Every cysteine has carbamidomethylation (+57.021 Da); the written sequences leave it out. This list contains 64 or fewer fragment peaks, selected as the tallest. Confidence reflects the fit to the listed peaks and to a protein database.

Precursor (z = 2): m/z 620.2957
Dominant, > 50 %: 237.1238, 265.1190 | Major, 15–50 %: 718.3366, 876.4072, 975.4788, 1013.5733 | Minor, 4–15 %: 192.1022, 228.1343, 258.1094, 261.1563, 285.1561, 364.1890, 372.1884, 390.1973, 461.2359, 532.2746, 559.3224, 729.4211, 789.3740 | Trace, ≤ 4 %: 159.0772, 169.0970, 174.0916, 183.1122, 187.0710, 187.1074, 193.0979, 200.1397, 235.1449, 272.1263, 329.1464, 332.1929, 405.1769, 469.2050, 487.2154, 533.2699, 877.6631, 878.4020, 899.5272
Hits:
1. TYVSAGEAAEGGK: 99%
Chemical formula: C52H82N14O21
Calculated mass: 1238.5779 Da
Bond coverage: 8 of 12
Protein match: Uncharacterized protein (THAPSDRAFT_bd208, B8LDY3)
Precursor neutral mass: 1238.577 Da
Annotation: 159.08 int(SA); 187.07 int(GE); 187.11 y2-NH3; 237.12 a2; 258.11 int(AGE); 261.16 y3; 265.12 b2; 272.13 int(EAA); 329.15 int(AGEA); 364.19 b3; 372.19 y4-H2O; 390.20 y4; 461.24 y5; 532.27 y6; 718.34 y8; 789.37 y9; 876.41 y10; 975.48 y11

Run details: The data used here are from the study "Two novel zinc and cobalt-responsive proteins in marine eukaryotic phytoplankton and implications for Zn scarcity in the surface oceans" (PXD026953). Experimental condition: organism: Thalassiosira pseudonana; strain: CCMP1335; material: whole cells; treatment: cobalt added (no zinc); time: log phase; medium: EDTA-buffered trace metal seawater medium. Proteolysis was carried out with trypsin. The data come from Q Exactive.